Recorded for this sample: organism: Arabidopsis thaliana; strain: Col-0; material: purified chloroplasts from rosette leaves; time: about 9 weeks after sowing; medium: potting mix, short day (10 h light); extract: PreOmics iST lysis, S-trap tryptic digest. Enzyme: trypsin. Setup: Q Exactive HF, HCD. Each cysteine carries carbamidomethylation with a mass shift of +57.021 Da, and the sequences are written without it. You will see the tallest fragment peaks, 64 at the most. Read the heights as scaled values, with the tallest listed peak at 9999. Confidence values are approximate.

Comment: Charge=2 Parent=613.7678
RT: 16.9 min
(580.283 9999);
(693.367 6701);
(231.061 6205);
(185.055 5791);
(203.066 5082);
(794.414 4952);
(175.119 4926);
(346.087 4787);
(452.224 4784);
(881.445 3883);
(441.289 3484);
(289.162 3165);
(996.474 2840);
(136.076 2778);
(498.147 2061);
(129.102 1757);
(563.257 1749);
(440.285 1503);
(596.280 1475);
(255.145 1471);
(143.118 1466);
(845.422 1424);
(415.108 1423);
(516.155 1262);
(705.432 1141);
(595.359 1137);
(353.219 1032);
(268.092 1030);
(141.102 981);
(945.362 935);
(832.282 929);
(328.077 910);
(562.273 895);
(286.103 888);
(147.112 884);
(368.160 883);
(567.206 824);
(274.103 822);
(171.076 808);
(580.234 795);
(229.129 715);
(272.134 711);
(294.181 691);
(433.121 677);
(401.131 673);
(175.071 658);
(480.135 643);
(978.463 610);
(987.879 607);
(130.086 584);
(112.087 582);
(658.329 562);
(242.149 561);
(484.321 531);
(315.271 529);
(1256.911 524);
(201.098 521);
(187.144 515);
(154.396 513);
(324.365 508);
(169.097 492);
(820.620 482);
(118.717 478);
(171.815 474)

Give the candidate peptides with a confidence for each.
DDDSTIQYNR
ID confidence: 0.99

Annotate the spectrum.
112.087 (imm(R-NH3)); 136.076 (imm(Y)); 175.119 (y1); 203.066 (a2); 231.061 (b2); 242.149 (int. IQ); 272.134 (y2-NH3); 289.162 (y2); 328.077 (b3-H2O); 346.087 (b3); 415.108 (b4-H2O); 433.121 (b4); 452.224 (y3); 516.155 (b5-H2O); 562.273 (y4-H2O); 563.257 (y4-NH3); 580.283 (y4); 693.367 (y5); 794.414 (y6); 881.445 (y7); 978.463 (y8-H2O); 996.474 (y8)

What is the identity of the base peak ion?
For m/z 580.283, the assignment is y4: the last 4 residues (QYNR), charge 1+.